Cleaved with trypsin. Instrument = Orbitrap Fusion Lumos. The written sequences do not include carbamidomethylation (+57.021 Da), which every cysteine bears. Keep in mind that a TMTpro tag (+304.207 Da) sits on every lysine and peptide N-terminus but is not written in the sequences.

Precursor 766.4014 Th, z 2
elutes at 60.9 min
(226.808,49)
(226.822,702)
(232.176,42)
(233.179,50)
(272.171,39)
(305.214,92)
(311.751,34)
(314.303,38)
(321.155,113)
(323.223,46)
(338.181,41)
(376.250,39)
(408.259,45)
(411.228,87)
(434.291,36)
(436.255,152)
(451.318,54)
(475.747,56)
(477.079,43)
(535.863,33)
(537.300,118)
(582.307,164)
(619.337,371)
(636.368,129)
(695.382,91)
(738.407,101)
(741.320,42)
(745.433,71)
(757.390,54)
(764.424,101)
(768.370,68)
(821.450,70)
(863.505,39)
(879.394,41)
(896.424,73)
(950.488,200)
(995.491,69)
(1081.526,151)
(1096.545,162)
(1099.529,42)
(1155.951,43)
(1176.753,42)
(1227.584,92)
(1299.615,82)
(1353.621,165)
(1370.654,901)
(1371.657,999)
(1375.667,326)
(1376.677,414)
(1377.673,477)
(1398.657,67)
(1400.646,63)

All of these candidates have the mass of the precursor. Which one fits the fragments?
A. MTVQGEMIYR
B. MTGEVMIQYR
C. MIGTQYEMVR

A
Matched b and y ion counts: 13 for A, 5 for B and 2 for C.

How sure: 0.99
Annotation: 305.214: cleaved tag, 321.155: y2-17, 338.181: y2, 408.259: a1, 436.255: b1, 537.300: b2, 582.307: y4, 636.368: b3, 757.390: precursor-18^2, 764.424: b4, 768.370: y6, 821.450: b5, 879.394: y7-17, 896.424: y7, 950.488: b6, 995.491: y8, 1081.526: b7, 1096.545: y9